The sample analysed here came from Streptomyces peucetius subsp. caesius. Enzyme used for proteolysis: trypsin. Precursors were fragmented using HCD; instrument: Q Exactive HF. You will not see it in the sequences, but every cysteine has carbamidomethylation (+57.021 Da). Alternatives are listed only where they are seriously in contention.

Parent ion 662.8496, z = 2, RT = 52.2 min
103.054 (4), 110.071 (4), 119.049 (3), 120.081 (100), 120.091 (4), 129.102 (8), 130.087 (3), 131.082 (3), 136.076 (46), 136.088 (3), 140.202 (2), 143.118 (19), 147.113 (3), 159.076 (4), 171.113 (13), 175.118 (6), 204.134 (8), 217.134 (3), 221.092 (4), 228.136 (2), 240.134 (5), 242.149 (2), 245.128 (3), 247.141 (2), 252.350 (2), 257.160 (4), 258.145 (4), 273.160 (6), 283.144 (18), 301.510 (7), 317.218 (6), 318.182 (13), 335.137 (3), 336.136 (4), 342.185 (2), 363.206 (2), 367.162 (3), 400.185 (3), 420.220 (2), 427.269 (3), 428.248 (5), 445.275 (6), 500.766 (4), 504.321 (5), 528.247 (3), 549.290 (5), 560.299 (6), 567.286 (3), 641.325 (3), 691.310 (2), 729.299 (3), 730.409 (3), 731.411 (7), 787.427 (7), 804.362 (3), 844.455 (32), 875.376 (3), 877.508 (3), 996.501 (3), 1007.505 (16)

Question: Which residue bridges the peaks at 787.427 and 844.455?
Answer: Difference 57.028, in line with glycine (G) (residue mass 57.021).

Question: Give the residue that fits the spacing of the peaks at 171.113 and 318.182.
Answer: Gap of 147.069 observed, consistent with residue mass 147.068 for phenylalanine (F).

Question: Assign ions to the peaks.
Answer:
120.081,immonium F
136.076,immonium Y
844.455,y9
143.118,a2
1007.505,y10
171.113,b2
318.182,b3
129.102,y1-H2O
204.134,y2
787.427,y8
317.218,y3
445.275,y4
560.299,y5
428.248,y4-NH3
221.092,int YG
335.137,int YGGG
730.409,y7
427.269,y4-H2O
147.113,y1
130.087,y1-NH3
242.149,int QL
228.136,int GGL

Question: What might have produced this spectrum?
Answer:
- GLFYGGGLDQLGK: high

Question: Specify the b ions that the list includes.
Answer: b2 and b3.

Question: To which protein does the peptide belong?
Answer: Ammonium transporter (OGH68_26500, A0ABY6IFH4), residues 357 to 369.

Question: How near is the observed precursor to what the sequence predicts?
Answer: Error in ppm: +1.8 (calculated m/z 662.8484).